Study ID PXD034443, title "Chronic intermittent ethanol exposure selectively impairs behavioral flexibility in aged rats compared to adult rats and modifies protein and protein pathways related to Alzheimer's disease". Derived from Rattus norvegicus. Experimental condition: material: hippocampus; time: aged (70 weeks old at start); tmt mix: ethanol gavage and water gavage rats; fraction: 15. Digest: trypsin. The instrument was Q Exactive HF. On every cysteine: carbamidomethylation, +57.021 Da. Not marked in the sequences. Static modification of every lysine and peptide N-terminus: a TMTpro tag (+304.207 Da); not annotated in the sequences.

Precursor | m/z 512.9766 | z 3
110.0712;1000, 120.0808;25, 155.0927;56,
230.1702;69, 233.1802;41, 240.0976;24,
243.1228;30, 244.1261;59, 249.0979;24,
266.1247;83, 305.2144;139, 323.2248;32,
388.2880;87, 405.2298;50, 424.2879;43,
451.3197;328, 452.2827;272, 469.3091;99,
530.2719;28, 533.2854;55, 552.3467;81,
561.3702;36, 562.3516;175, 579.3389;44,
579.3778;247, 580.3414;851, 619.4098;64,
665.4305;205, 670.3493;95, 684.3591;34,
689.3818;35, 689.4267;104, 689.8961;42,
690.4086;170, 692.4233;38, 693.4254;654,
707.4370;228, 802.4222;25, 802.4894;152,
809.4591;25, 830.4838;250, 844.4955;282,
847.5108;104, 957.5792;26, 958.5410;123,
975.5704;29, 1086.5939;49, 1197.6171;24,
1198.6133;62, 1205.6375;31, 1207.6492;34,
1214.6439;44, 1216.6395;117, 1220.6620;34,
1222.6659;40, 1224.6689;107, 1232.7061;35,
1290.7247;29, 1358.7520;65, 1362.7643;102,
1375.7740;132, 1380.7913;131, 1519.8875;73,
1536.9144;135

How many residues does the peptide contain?
Peptide length = 7 residues.

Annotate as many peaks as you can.
y1 451.3197 | y2 579.3778 | y3 707.4370 | y4 844.4955 | y5 957.5792 | b1 452.2827 | b2 580.3414 | b3 693.4254 | b4 830.4838 | b5 958.5410 | b6 1086.5939 | y2-H2O 561.3702 | y2-NH3 562.3516 | y3-H2O 689.4267 | y3-NH3 690.4086 | a1 424.2879 | a2 552.3467 | a3 665.4305 | a4 802.4894 | precursor 1536.9144 | int. HQ 266.1247 | imm. H 110.0712 | imm. F 120.0808 | tag ion 305.2144

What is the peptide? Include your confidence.
1. FQIHQQK - 99%

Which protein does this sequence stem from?
Guanine nucleotide-exchange factor SEC12 (Preb, Q9WTV0), residues 95 to 101 (other genes whose proteins hold it: 1).

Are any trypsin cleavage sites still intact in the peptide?
It has none.

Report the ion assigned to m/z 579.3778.
Ion: y2. m/z: 579.3778. Corresponds to the last 2 residues (QK), charge 1+.